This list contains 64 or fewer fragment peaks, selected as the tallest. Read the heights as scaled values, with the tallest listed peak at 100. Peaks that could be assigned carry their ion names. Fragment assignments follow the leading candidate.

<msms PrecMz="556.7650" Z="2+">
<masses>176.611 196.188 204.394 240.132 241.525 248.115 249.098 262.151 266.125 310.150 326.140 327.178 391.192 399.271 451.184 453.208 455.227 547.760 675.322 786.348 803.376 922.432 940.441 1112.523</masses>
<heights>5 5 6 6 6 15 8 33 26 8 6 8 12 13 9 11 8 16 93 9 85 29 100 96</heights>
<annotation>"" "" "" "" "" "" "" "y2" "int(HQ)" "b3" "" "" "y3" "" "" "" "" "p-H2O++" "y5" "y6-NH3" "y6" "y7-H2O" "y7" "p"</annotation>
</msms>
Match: ATHQHFESR [very strong, 99%]
Elemental formula: C47H69N17O15
Intensity explained: 83%
Bonds covered: 5 of 8
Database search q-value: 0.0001
Protein: Unconventional myosin-Ib (MYO1B, O43795)
Protein's organism: Homo sapiens
Observed mass: 1111.515 Da
Cleavage: one end was not made by the enzyme
Order taken from the database: A1-T2, H5-F6, S8-R9

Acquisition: The sample was prepared from Homo sapiens. Sample conditions: strain: LS174T; material: colon epithelial cell line. Protein cleavage by trypsin. Which instrument? Q Exactive. Note that fragments of known charge are reported as if singly charged.